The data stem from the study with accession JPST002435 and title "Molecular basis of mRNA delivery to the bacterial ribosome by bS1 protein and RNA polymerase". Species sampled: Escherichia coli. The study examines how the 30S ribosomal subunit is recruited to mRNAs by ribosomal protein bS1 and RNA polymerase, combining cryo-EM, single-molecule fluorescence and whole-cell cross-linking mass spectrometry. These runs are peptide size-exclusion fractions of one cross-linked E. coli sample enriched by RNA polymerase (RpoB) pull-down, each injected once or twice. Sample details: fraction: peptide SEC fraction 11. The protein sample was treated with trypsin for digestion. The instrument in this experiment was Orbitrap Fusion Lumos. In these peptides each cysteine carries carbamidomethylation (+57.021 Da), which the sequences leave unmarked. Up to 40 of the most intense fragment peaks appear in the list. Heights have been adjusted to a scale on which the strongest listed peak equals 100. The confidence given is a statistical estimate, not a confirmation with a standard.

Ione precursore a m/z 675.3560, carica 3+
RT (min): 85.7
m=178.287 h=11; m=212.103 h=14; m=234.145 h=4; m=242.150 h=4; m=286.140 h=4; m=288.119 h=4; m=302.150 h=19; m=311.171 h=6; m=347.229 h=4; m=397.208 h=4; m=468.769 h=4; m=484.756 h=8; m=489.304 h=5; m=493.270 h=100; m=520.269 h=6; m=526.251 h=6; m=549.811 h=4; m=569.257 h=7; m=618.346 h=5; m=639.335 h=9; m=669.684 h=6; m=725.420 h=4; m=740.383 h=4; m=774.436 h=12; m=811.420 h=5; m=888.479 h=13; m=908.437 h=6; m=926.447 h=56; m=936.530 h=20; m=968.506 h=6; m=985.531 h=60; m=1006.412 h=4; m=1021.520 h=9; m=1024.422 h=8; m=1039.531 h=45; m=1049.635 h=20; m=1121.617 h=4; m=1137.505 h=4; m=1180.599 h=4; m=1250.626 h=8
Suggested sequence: LGPEEITADIPNVGEAALSK, probability 99%
Formula: C88H146N22O32; Matched intensity: 77%; Protein's organism: Escherichia coli; Precursor neutral mass: 2023.046 Da
Explained peaks:
| m/z | ion |
|---|---|
| 234.145 | y2 |
| 347.229 | y3 |
| 489.304 | y5 |
| 618.346 | y6 |
| 774.436 | y8 |
| 888.479 | y9 |
| 985.531 | y10 |
| 493.270 | y10 2+ |
| 549.811 | y11 2+ |
| 397.208 | b4 |
| 526.251 | b5 |
| 639.335 | b6 |
| 740.383 | b7 |
| 811.420 | b8 |
| 926.447 | b9 |
| 1039.531 | b10 |
| 1250.626 | b12 |
| 968.506 | y10-NH3 |
| 484.756 | y10-NH3 2+ |
| 908.437 | b9-H2O |
| 1021.520 | b10-H2O |
| 669.684 | prec-NH3 3+ |
| 212.103 | int PN |
| 286.140 | int VGE |
| 288.119 | int TAD |
| 311.171 | int PNV |